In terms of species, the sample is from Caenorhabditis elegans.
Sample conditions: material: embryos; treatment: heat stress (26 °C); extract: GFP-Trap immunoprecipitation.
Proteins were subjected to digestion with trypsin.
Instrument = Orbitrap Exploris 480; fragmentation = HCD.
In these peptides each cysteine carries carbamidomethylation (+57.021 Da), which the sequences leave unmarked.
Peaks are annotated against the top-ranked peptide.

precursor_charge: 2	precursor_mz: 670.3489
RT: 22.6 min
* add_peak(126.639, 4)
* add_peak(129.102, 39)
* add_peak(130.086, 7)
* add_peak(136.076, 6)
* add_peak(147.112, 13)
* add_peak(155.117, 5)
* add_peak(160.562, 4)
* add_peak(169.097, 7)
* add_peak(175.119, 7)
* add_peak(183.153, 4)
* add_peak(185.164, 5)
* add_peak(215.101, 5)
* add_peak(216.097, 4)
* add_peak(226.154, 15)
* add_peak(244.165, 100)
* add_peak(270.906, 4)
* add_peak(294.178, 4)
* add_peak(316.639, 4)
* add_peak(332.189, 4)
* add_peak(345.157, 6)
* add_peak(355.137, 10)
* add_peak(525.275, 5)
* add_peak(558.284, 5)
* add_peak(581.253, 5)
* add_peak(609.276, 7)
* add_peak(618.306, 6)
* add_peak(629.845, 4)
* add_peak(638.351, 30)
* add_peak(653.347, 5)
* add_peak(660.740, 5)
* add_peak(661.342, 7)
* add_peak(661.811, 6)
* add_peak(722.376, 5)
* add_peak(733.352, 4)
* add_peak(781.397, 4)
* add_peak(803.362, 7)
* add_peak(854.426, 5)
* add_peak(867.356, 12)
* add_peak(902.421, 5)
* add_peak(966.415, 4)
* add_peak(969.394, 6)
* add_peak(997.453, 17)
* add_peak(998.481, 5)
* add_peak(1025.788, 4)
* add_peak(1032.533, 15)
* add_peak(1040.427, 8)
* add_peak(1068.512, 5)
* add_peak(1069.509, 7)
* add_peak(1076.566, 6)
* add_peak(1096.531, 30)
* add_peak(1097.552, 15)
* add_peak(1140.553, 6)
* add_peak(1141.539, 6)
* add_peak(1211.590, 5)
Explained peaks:
147.112: y1
244.165: y2
722.376: y6
1069.509: y9
1140.553: y10
1211.590: y11
781.397: b7
997.453: b9
1096.531: b10
129.102: y1-H2O
130.086: y1-NH3
226.154: y2-H2O
1032.533: b10-CH4SO
638.351: precursor-CH4SO 2+
661.342: precursor-H2O 2+
136.076: imm. Y
Match: KAASM(+15.99)LYSEVPK
Probability correct: 0.99
Modifications: oxidation on M5
Elemental formula: C59H98N14O19S
Calculated monoisotopic mass: 1338.6853 Da
Explained intensity: 59%
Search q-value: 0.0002
Protein match: Regulator of microtubule dynamics protein 1 (rmd-1, P34560)
Protein positions: 144-155
Organism: Caenorhabditis elegans
Neutral mass: 1338.683 Da